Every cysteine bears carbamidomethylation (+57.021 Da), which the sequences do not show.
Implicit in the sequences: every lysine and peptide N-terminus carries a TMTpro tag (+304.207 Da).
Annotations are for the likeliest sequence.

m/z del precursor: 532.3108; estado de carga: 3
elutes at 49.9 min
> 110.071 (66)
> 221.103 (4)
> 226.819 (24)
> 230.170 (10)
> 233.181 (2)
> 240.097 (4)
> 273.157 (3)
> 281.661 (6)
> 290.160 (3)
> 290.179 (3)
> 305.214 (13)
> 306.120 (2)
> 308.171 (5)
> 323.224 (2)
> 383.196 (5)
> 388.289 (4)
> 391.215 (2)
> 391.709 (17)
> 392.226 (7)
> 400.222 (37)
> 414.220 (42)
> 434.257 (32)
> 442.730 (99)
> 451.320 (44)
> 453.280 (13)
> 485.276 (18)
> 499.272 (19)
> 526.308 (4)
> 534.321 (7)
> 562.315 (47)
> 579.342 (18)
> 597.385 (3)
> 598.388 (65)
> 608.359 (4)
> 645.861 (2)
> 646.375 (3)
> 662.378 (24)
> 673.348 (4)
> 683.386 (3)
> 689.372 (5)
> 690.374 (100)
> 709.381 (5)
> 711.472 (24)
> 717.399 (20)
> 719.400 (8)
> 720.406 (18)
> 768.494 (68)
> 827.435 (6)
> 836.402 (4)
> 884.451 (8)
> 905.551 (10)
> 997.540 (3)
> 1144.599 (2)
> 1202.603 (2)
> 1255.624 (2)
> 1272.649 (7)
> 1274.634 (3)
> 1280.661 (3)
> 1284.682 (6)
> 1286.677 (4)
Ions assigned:
imm. H 110.071
intact tag 305.214
int(HGL) 308.171
b4^2+ 414.220
b1 434.257
b5^2+ 442.730
y1 451.320
y5^2+ 453.280
b6^2+ 499.272
prec-H2O^3+ 526.308
a2 534.321
b2 562.315
y2 598.388
a3 662.378
b3-NH3 673.348
b3 690.374
y3 711.472
y4 768.494
b4 827.435
b5 884.451
y5 905.551
b6 997.540
b7 1144.599
Likeliest peptide: EQQHGLFK 99%
Mods: only the fixed ones | Monoisotopic mass: 1593.9124 Da | Error: -1.2 ppm | Explained intensity: 72% | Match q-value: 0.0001 | Neutral mass: 1593.911 Da | Order not fixed by the main ion series: none

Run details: Digestion of the proteins employed trypsin. The measurements were made on Orbitrap Fusion Lumos.